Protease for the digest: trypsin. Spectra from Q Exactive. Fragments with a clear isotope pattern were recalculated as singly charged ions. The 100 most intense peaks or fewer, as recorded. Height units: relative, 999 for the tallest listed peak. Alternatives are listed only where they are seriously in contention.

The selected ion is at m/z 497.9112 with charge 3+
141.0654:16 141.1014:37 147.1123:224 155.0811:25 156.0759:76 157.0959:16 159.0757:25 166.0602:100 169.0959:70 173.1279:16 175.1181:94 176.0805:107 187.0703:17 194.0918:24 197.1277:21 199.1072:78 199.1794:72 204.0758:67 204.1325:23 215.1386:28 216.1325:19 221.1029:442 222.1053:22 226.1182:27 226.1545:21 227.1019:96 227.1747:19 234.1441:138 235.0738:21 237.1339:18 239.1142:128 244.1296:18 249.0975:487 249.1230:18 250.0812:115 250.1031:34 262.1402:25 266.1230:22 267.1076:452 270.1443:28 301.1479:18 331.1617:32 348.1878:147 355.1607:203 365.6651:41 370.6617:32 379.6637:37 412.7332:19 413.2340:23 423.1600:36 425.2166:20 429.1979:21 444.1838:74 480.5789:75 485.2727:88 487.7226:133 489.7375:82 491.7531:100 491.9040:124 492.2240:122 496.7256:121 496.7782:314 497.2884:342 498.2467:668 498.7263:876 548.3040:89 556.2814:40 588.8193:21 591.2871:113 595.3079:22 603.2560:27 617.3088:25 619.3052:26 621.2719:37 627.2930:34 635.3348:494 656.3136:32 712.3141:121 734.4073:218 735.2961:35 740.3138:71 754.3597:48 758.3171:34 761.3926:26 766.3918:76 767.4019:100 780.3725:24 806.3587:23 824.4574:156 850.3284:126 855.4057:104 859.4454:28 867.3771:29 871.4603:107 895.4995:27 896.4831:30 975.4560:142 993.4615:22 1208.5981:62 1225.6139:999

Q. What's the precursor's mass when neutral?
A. 1490.712 Da. Working: subtract the proton mass 1.00728 from the m/z, then multiply by 3.

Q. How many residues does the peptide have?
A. The peptide is 13 residues long.

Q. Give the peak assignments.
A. 147.1123 y1 +K, 234.1441 y2 +S, 348.1878 y3 +N, 548.3040 y5 +TV, 635.3348 y6 +S, 734.4073 y7 +V, 871.4603 y8 +H, 1225.6139 y11 +PEQ, 267.1076 b2 +EH, 758.3171 b6, 379.6637 b6^2, 429.1979 b7^2 +V, 216.1325 y2-H2O, 331.1617 y3-NH3, 491.7531 y9-NH3^2, 1208.5981 y11-NH3, 249.0975 b2-H2O, 603.2560 b5-H2O, 740.3138 b6-H2O, 370.6617 b6-H2O^2, 239.1142 a2, 491.9040 parent-H2O^3, 199.1072 int(PE-CO), 227.1019 int(PE), 237.1339 int(HV), 266.1230 int(QH), 301.1479 int(VNS), 355.1607 int(PEQ), 425.2166 int(HVST), 591.2871 int(PEQHV), 250.1031 b2-H2O M+1

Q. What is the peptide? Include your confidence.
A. EHPEQHVSTVNSK
Assignment confidence: 0.99

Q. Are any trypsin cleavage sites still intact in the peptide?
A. Zero missed sites.